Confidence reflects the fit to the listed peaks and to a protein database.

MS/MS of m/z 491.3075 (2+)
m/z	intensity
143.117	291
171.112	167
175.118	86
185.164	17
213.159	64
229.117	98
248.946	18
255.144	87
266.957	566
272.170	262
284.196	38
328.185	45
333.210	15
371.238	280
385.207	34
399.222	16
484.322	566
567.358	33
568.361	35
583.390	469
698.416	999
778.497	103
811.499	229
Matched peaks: 175.118 [y1+], 272.170 [y2+], 371.238 [y3+], 484.322 [y4+], 583.390 [y5+], 698.416 [y6+], 811.499 [y7+], 171.112 [b2+], 284.196 [b3+], 399.222 [b4+], 255.144 [y2-NH3+], 143.117 [a2+], 185.164 [int VL-CO], 213.159 [int VL], 229.117 [int ID], 328.185 [int IDV]
Rank 1: GLIDVLVPR, probability 99%
Share of listed intensity explained: 82%
Residues the ladder does not order: G1-L2

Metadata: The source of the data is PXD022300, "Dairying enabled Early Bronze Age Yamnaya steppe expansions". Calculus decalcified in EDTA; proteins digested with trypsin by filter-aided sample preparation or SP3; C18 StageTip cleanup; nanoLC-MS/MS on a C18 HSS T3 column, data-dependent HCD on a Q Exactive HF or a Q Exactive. Sample conditions: organism: Homo sapiens; material: dental calculus (ancient). The enzyme used for digestion was trypsin. Data acquired on Q Exactive HF.